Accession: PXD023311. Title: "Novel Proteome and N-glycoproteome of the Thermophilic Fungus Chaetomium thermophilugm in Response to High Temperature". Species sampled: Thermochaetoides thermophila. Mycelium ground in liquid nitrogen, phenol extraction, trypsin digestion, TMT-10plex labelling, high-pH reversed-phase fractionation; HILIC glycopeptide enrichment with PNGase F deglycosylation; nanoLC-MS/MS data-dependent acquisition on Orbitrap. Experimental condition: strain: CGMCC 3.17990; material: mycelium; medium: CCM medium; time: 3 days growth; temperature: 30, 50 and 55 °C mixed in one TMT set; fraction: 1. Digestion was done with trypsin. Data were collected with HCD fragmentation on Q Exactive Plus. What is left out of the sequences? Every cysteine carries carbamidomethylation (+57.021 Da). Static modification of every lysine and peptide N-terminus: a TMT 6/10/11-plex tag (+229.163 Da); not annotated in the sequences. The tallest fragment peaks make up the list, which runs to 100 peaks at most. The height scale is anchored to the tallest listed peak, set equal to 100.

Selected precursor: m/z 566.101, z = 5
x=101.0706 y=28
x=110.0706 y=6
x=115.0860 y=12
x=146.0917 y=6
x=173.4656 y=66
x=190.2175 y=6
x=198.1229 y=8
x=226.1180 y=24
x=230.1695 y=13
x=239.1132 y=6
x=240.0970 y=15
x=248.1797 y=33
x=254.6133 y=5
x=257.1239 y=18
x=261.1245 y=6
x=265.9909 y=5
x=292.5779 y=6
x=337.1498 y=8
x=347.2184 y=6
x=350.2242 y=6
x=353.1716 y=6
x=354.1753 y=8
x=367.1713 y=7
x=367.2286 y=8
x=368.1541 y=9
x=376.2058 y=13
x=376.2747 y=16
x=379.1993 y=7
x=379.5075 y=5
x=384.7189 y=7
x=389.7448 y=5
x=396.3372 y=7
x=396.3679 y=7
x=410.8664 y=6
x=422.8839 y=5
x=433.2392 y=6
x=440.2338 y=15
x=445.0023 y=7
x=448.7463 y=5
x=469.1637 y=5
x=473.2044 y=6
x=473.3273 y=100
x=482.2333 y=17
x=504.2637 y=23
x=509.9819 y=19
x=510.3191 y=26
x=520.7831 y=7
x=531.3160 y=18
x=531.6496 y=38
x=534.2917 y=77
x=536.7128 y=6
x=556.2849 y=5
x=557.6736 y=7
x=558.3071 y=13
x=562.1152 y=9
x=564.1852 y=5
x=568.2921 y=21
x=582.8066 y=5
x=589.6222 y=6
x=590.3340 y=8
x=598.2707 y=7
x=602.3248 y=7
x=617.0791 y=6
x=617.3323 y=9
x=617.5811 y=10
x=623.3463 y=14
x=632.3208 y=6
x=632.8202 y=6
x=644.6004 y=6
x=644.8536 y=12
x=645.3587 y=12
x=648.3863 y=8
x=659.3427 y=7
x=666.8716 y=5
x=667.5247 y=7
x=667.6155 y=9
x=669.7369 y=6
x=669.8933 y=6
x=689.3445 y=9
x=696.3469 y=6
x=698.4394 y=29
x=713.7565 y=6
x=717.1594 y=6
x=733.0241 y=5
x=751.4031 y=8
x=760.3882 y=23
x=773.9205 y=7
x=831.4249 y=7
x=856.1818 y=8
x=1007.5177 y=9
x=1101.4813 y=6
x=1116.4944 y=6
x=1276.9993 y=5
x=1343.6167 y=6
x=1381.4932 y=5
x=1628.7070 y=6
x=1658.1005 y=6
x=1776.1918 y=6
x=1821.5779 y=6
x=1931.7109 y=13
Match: HQQQQQQQQQQPQQQPQPK
P(correct): 99%
Not ruled out: nothing close
PTMs: only the fixed ones; Observed mass: 2825.469 Da; Stretches of unproven order: P12-Q15, P16-Q17
Marked peaks: y2+ 473.3273; y4+ 698.4394; immonium Q 101.0706; b6++ 504.2637; b7++ 568.2921; internal QQQP 482.2333; y1+ 376.2747; b5++ 440.2338; b3+ 623.3463; b4++ 376.2058; tag ion 230.1695; b6+ 1007.5177; b4+ 751.4031; y8++ 590.3340; b1+ 367.2286; internal QQP 354.1753; b8++ iso1 632.8202; b9++ 696.3469; immonium H 110.0706; b8++ 632.3208